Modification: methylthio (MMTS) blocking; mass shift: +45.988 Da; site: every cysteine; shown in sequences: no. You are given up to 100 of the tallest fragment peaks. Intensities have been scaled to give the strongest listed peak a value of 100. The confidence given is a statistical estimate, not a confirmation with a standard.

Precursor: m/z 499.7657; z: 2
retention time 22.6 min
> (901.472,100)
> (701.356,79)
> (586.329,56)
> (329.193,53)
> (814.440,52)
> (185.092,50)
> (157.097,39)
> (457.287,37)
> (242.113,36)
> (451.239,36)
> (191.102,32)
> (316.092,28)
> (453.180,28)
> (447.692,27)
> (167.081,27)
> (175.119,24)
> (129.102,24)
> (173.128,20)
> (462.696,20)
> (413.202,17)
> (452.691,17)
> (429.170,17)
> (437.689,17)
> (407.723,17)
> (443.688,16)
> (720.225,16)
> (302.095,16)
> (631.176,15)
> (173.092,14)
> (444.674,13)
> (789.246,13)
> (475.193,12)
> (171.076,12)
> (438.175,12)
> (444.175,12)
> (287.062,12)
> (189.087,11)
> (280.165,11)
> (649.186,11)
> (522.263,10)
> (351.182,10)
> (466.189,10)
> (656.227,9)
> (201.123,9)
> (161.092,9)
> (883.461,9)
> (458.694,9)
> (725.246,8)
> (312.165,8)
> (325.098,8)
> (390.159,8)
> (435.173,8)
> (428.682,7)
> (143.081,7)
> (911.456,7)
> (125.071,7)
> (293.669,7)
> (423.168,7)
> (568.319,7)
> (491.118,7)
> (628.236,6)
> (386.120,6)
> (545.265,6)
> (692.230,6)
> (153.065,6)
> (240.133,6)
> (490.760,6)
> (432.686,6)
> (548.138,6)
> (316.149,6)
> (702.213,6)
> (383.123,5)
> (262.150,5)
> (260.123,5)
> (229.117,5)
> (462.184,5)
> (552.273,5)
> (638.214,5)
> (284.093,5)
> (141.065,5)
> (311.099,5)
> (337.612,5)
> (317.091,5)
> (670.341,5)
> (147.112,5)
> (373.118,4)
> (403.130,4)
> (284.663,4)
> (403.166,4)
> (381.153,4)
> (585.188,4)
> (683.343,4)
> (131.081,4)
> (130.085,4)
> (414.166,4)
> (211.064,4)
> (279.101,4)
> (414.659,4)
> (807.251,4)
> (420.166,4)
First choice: PSLDEKPGR, 99%
PTMs: none
Molecular formula: C42H71N13O15
Precursor mass error: -2.4 ppm
Explained intensity: 49%
Bond coverage: 7 of 8
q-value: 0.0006
Peaks accounted for:
- 175.119: y1 +R
- 329.193: y3 +PG
- 457.287: y4 +K
- 586.329: y5 +E
- 293.669: y5(2+)
- 701.356: y6 +D
- 351.182: y6(2+)
- 814.440: y7 +L
- 407.723: y7(2+)
- 901.472: y8 +S
- 451.239: y8(2+)
- 185.092: b2 +PS
- 413.202: b4 +LD
- 670.341: b6 +EK
- 312.165: y3-NH3
- 568.319: y5-H2O
- 284.663: y5-H2O(2+)
- 683.343: y6-H2O
- 883.461: y8-H2O
- 167.081: b2-H2O
- 280.165: b3-H2O
- 157.097: a2
- 490.760: prec-H2O(2+)
- 173.128: int(SL-CO)
- 201.123: int(SL)
- 229.117: int(LD)
- 316.149: int(SLD)

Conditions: The sample was sourced from Marchantia polymorpha. Protease: trypsin. Note that the data were acquired on Orbitrap Exploris 480 with HCD fragmentation.